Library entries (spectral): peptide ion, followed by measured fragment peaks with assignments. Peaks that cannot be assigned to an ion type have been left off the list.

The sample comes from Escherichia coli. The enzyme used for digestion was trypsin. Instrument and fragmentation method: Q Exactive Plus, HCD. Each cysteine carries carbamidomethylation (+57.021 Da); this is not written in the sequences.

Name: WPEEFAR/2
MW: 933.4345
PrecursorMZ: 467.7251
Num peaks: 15
70.066 32 imm. P
84.045 5 imm. E-H2O
102.055 3 imm. E
120.081 100 imm. F
159.092 48 imm. W
175.119 15 y1
246.155 2 y2
256.144 2 a2
374.685 31 y6++
393.224 9 y3
459.210 4 prec-NH3++
504.254 3 y4-H2O
522.263 15 y4
651.310 14 y5
748.367 19 y6
Reliability: very strong, 99%

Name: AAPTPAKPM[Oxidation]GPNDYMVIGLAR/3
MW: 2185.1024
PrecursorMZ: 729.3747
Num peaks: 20
175.119 5 y1
246.156 4 y2
297.192 18 internal-PAK
341.183 4 b4
416.262 27 y4
529.345 29 y5
616.317 5 y11-NH3++
628.413 28 y6
682.020 4 y19+++
759.453 14 y7
839.419 9 y15++
874.940 4 y16++
914.957 4 y17-NH3++
922.527 5 y8
923.470 100 y17++
965.468 5 y18-NH3++
973.996 10 y18++
1022.514 5 y19++
1305.666 3 y12
1549.761 21 y14
Reliability: very strong, 99%

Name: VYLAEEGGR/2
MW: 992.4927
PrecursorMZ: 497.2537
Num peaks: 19
72.081 38 imm. V
84.045 2 imm. E-H2O
86.097 24 imm. L/I
136.076 62 imm. Y
157.134 6 internal-LA-CO
158.093 2 y1-NH3
175.119 7 y1
185.129 7 internal-LA
235.144 100 a2
249.160 8 internal-YL-CO
263.139 58 b2
277.155 3 internal-YL
289.161 12 y3
348.191 2 internal-YLA
376.223 7 b3
418.204 14 y4
547.246 20 y5
618.282 55 y6
731.368 61 y7
Reliability: very strong, 99%

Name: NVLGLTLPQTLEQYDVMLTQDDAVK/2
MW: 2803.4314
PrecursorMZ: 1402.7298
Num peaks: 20
214.119 10 b2
327.203 11 b3
367.196 5 b4-NH3
384.226 23 b4
432.249 5 y4
497.311 8 b5
580.344 44 b6-H2O
598.360 24 b6
693.435 21 b7-H2O
694.427 25 b7-NH3
711.445 7 b7
776.379 22 y7
889.458 7 y8
1020.504 21 y9
1047.520 5 y18++
1119.565 6 y10
1234.603 7 y11
2076.971 11 y18-NH3
2094.021 43 y18
2095.015 100 y18 isotope
Reliability: very strong, 99%